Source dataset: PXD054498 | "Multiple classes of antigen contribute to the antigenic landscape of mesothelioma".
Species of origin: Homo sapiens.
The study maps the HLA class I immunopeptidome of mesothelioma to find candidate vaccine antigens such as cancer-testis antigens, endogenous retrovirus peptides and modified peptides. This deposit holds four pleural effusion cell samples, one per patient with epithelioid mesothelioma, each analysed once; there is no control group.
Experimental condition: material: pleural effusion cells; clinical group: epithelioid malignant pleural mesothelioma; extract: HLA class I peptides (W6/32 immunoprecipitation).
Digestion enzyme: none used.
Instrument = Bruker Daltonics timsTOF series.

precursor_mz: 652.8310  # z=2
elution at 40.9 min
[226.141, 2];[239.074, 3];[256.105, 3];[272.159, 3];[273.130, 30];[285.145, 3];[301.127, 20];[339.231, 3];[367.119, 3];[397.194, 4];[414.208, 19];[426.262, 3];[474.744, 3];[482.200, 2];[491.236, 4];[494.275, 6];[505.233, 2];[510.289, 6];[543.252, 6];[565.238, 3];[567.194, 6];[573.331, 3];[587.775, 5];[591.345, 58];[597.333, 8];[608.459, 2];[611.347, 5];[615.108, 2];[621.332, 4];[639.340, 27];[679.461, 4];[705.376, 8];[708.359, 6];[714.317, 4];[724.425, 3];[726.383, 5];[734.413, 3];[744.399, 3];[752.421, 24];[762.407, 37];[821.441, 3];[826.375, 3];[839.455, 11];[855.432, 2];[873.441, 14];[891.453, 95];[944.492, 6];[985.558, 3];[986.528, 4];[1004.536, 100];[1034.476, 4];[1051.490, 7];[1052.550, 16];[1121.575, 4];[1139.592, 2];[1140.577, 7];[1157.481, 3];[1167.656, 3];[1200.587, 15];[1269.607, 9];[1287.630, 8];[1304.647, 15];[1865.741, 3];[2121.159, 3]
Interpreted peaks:
591.345	y5
705.376	y6 +N
762.407	y7 +G
891.453	y8 +E
1004.536	y9 +I
301.127	b2 +NW
414.208	b3 +I
543.252	b4 +E
714.317	b6 +GN
1052.550	b9 +PKL
1139.592	b10 +S
573.331	y5-H2O
744.399	y7-H2O
873.441	y8-H2O
986.528	y9-H2O
1121.575	b10-H2O
273.130	a2
1304.647	precursor
339.231	internal PKL
426.262	internal PKLS
Best match: NWIEGNPKLSF [almost certain]
Elemental formula: C61H89N15O17
Monoisotopic mass: 1303.6561 Da
Intensity explained: 65%
Backbone bonds with an ion: 7 of 10
Taxon: Homo sapiens
Precursor neutral mass: 1303.647 Da
Order taken from the database: N1-W2, P7-L9